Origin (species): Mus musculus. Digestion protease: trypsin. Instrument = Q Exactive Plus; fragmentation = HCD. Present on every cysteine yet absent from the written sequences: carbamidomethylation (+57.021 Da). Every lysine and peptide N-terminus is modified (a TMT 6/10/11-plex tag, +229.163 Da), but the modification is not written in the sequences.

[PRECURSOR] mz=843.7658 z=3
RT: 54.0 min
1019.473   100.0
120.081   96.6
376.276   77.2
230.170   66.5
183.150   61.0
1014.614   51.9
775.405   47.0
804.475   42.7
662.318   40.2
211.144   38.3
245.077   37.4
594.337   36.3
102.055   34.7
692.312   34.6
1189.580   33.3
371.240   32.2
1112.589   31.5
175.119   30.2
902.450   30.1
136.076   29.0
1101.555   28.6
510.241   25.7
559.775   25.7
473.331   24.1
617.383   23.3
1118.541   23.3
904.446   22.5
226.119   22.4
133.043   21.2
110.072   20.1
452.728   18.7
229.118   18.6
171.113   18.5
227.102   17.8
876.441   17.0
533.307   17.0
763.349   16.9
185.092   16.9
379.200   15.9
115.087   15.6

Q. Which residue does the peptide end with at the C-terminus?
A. R, arginine.

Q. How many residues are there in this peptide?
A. It contains 21 residues.

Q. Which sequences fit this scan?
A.
- DSETIEDVAVEPLPLPGS(+79.97)PVR - firm

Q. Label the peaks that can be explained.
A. 175.12 (y1) | 371.24 (y3) | 692.31 (y6) | 902.45 (y8) | 1112.59 (y10) | 662.32 (b4) | 775.41 (b5) | 904.45 (b6) | 1019.47 (b7) | 1118.54 (b8) | 1189.58 (b9) | 594.34 (y6-98) | 804.48 (y8-98) | 1014.61 (y10-98) | 171.11 (int VA) | 183.15 (int PL-28) | 211.14 (int PL) | 227.10 (int EP) | 229.12 (int VE) | 245.08 (int ED) | 102.06 (imm(E)) | 230.17 (cleaved tag)

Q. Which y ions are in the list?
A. y1, y3, y6, y8 and y10.

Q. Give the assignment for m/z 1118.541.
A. The identity of the m/z 1118.541 peak is b8: the first 8 residues (DSETIEDV), charge 1+.

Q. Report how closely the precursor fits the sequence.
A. The error is +5.6 ppm relative to the theoretical m/z of 843.7611.

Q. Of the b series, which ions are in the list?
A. b4, b5, b6, b7, b8 and b9.